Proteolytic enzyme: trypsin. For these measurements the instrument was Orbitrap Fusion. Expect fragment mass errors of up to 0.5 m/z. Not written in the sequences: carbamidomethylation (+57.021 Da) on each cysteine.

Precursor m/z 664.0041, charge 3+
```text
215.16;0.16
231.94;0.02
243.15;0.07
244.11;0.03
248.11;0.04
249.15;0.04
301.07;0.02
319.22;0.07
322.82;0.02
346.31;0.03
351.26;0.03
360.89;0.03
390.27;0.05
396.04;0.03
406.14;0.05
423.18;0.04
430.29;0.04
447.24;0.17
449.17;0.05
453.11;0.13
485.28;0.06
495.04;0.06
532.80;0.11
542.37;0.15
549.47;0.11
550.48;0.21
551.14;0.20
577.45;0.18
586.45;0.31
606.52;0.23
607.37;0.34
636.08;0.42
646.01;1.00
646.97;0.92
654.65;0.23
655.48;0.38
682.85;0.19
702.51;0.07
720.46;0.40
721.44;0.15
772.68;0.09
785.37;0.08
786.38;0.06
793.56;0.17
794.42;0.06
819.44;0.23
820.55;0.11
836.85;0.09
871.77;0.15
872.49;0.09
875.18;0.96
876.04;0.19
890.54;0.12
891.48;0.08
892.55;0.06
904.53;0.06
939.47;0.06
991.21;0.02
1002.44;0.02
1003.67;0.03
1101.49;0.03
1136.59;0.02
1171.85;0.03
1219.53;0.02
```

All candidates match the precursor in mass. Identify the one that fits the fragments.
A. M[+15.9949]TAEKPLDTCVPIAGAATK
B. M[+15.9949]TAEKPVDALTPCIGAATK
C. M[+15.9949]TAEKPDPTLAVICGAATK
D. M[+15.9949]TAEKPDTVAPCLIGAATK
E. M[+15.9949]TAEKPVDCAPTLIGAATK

Best fit: C

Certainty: almost certain
Peaks accounted for: 248.11 = y2, 319.22 = y3, 360.89 = y7^2, 390.27 = y4, 430.29 = y5-17, 447.24 = y5, 449.17 = b4, 485.28 = b9-18^2, 551.14 = b10^2, 577.45 = b11-18^2 or b5, 586.45 = b11^2, 607.37 = y6, 636.08 = b12^2, 702.51 = y7-18, 720.46 = y7, 721.44 = y7 M+1, 772.68 = b14^2, 819.44 = y8, 820.55 = y8 M+1, 836.85 = b16^2, 871.77 = y17^2, 890.54 = y9, 891.48 = y9 M+1, 1003.67 = y10